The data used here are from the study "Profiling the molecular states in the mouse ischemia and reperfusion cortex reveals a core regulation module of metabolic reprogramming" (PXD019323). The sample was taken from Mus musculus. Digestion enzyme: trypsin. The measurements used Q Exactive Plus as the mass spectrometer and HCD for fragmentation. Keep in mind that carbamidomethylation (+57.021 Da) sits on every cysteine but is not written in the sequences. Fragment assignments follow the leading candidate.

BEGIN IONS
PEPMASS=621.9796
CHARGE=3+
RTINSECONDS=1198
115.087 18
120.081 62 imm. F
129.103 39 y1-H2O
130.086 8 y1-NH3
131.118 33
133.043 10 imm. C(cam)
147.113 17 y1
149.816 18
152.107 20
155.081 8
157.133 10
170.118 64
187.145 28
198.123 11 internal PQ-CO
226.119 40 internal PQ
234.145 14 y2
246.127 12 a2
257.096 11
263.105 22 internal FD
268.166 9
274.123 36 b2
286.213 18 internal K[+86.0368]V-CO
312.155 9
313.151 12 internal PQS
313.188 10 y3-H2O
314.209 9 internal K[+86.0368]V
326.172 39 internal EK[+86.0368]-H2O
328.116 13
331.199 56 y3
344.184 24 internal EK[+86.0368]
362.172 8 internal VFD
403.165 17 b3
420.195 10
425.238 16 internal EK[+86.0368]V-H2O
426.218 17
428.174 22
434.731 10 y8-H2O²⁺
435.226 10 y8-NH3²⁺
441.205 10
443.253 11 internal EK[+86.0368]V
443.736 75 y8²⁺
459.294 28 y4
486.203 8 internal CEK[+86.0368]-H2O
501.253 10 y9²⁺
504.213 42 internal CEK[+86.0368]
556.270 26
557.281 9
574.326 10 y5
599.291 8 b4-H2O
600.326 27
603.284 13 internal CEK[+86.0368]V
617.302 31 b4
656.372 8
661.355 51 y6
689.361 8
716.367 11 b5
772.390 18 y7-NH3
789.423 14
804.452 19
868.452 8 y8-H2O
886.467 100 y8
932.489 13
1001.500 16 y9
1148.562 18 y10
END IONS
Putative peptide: LCEK[+86.0368]VFDPQSDKPSK (90%)
Calculated monoisotopic mass: 1862.9084 Da | Error: +4.6 ppm | Explained intensity: 69% | Bonds covered: 12 of 14 | Protein's organism: Mus musculus | Precursor neutral mass: 1862.917 Da | Order not shown by the fragments: L1-C2, P8-Q9